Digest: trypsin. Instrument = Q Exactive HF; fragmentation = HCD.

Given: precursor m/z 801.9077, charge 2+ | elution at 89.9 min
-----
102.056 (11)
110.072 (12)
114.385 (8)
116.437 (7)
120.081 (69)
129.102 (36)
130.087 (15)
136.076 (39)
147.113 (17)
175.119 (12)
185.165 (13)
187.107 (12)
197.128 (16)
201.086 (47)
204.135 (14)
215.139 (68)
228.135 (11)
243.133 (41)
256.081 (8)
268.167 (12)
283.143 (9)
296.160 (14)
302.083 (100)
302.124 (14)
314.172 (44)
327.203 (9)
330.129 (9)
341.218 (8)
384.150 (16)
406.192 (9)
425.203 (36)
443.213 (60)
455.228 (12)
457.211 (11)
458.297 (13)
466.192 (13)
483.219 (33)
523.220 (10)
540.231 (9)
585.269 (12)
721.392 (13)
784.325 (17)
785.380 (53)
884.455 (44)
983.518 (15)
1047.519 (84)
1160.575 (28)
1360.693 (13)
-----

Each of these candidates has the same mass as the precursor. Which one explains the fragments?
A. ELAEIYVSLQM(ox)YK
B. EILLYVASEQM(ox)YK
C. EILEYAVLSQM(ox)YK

A fits best. Tally of matched b and y ions: 10 for A, 5 for B and 7 for C.

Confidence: 0.99
Ions assigned: 1047.519 -> y8+, 215.139 -> a2+, 443.213 -> b4+, 785.380 -> y6+, 201.086 -> internal AE, 884.455 -> y7+, 314.172 -> b3+, 243.133 -> b2+, 136.076 -> imm Y, 425.203 -> b4-H2O+, 129.102 -> y1-H2O+, 147.113 -> y1+, 983.518 -> y8-CH4SO+, 130.087 -> y1-NH3+, 296.160 -> b3-H2O+, 721.392 -> y6-CH4SO+, 1360.693 -> y11+, 187.107 -> internal VS, 585.269 -> y4+, 102.056 -> a1+, 457.211 -> y3+